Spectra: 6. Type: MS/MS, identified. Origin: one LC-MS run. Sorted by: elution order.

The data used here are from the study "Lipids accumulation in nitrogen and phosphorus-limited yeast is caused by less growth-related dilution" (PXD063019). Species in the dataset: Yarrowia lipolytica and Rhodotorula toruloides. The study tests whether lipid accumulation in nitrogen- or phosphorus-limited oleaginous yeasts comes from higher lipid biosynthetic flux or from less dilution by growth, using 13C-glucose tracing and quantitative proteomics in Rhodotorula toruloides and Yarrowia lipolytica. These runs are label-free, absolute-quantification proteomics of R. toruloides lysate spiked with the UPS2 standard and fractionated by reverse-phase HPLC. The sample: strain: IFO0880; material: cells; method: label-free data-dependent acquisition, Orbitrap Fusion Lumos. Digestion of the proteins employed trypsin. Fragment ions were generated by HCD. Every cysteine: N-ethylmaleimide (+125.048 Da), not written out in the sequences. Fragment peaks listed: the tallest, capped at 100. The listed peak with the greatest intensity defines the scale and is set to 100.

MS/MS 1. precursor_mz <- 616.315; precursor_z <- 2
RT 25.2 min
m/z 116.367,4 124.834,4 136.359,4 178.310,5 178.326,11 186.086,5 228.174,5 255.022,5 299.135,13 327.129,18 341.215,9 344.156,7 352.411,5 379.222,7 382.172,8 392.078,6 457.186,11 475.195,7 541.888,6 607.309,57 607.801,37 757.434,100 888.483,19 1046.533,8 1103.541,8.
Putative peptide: QGSAMPYRPPK
Estimated confidence: 90%
Chemical formula: C54H86N16O15S
Intensity explained: 77%
Peak labels:
757.434 → y6
607.309 → prec-H2O²⁺
607.801 → prec-NH3²⁺
888.483 → y7
327.129 → b4-NH3
457.186 → b5-H2O
341.215 → y3
1046.533 → y9
344.156 → b4
475.195 → b5
379.222 → y6²⁺
186.086 → b2

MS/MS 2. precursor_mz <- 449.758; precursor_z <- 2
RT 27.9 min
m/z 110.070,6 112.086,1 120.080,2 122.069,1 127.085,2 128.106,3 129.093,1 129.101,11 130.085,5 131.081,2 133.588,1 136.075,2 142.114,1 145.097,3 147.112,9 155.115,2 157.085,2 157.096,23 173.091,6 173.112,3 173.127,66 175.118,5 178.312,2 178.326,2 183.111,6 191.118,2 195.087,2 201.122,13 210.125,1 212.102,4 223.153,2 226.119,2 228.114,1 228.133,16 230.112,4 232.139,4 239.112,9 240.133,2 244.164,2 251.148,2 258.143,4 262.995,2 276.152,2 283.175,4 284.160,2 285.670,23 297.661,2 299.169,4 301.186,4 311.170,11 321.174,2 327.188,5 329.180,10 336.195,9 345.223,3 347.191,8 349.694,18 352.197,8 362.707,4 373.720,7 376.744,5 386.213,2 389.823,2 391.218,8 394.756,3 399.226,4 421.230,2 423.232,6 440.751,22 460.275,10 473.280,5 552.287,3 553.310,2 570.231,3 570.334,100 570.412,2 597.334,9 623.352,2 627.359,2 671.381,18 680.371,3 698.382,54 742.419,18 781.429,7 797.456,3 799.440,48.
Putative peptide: VGATPQLGR
Estimated confidence: 99%
Chemical formula: C38H67N13O12
Intensity explained: 54%
Peak labels:
570.334 → y5
799.440 → y8
157.096 → b2
285.670 → y5²⁺
440.751 → prec-H2O²⁺
671.381 → y6
742.419 → y7
228.133 → b3
129.101 → a2
311.170 → b4-H2O
329.180 → b4
336.195 → y6²⁺
391.218 → y8-H2O²⁺
781.429 → y8-H2O
173.091 → internal-AT
327.188 → y6-H2O²⁺
473.280 → y4
175.118 → y1
212.102 → internal-GAT-H2O
362.707 → y7-H2O²⁺
232.139 → y2
299.169 → internal-QLG
230.112 → internal-GAT
301.186 → a4
145.097 → internal-AT-CO
345.223 → y3
553.310 → y5-NH3
226.119 → internal-PQ
210.125 → b3-H2O
112.086 → imm. R-NH3

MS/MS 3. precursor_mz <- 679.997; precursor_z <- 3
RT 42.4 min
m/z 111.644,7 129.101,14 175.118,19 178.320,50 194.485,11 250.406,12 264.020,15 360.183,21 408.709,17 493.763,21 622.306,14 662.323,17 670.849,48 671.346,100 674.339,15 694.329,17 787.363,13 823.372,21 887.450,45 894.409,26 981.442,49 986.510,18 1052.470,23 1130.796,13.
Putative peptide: KPCPAPPAVASAEETSTEK
Estimated confidence: 99%
Chemical formula: C87H140N22O32S
Intensity explained: 47%
Taxon: Rhodotorula toruloides
Peak labels:
981.442 → y9
887.450 → b8
894.409 → y8
1052.470 → y10
360.183 → b6²⁺
493.763 → b9²⁺
823.372 → y7
986.510 → b9
408.709 → b7²⁺
694.329 → y6
622.306 → b5
129.101 → y1-H2O

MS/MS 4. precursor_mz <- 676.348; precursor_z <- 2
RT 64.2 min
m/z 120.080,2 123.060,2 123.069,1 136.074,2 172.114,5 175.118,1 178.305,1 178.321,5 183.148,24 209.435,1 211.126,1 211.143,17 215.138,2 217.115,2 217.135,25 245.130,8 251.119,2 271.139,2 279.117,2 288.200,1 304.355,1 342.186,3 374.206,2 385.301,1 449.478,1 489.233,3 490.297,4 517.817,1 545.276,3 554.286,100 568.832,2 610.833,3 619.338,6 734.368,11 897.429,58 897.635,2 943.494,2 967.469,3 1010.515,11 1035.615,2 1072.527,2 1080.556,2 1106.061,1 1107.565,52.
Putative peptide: MLPIYDETTLR
Estimated confidence: 99%
Chemical formula: C60H98N14O19S
Intensity explained: 88%
Peak labels:
554.286 → y9²⁺
897.429 → y7
1107.565 → y9
217.135 → a2
183.148 → internal-LP-CO
211.143 → internal-LP
734.368 → y6
1010.515 → y8
245.130 → b2
619.338 → y5
490.297 → y4
610.833 → y10²⁺
342.186 → b3
545.276 → y9-H2O²⁺
489.233 → internal-PIYD
374.206 → internal-PIY
136.074 → imm. Y
215.138 → internal-TL
288.200 → y2
175.118 → y1

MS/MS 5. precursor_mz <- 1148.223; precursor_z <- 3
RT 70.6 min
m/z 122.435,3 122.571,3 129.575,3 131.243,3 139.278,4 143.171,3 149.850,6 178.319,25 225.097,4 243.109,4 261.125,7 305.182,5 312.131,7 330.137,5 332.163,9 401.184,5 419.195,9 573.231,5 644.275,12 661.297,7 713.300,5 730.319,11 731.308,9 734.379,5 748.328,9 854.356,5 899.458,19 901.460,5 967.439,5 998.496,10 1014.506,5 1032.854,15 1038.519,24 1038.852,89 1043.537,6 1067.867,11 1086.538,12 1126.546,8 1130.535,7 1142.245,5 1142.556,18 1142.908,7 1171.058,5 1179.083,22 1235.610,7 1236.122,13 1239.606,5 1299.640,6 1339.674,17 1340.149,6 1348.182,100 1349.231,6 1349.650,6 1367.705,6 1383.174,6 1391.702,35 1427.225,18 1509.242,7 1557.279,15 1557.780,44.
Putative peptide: ANGSPYASPQLGQSGTFGANAVQLQHDLAEQTGK
Estimated confidence: 90%
Chemical formula: C147H228N44O52
Intensity explained: 61%
Peak labels:
1348.182 → y26²⁺
1557.780 → y30²⁺+i
1391.702 → y27²⁺
1179.083 → y23²⁺
1427.225 → y28²⁺
1142.556 → prec-NH3³⁺
1339.674 → y26-NH3²⁺
1557.279 → y30²⁺
1236.122 → y24²⁺+i
1086.538 → b11
644.275 → b7-NH3
730.319 → b8-H2O
998.496 → y9
332.163 → internal-PYA
419.195 → internal-SPYA
748.328 → b8
731.308 → b8-NH3
1126.546 → y10
1235.610 → y24²⁺
261.125 → internal-PY
661.297 → b7
312.131 → b4-H2O
1383.174 → y27-NH3²⁺
1367.705 → y12
1340.149 → b27-H2O²⁺
1299.640 → y25²⁺
1142.245 → prec-H2O³⁺
573.231 → b6-NH3
305.182 → y3
1014.506 → y19²⁺
330.137 → b4
225.097 → b3-H2O
243.109 → b3

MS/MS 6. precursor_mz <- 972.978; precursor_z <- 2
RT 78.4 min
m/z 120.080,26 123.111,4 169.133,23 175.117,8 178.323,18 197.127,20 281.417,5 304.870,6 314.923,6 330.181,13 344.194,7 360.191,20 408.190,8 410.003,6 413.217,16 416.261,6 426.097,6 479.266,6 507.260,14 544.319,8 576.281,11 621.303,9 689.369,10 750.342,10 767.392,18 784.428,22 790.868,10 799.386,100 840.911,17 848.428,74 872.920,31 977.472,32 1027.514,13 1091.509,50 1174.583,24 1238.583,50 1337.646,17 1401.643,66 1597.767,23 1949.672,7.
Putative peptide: ISFPVYFNEPTSM(+15.99)LQR
Estimated confidence: 99%
Chemical formula: C89H133N21O26S
Intensity explained: 85%
Peak labels:
799.386 → y13²⁺
848.428 → y7
1401.643 → y11
1091.509 → y9
1238.583 → y10
977.472 → y8
872.920 → y14²⁺
120.080 → imm. F
1174.583 → y10-CH4SO
1597.767 → y13
169.133 → internal-PV-CO
784.428 → y7-CH4SO
360.191 → internal-PVY
197.127 → internal-PV
767.392 → y13-CH4SO²⁺
1337.646 → y11-CH4SO
507.260 → internal-FPVY
1027.514 → y9-CH4SO
330.181 → b3-H2O
790.868 → y13-NH3²⁺
689.369 → b6-H2O
750.342 → internal-PVYFNE
621.303 → internal-PVYFN
175.117 → y1
344.194 → internal-FPV
416.261 → y3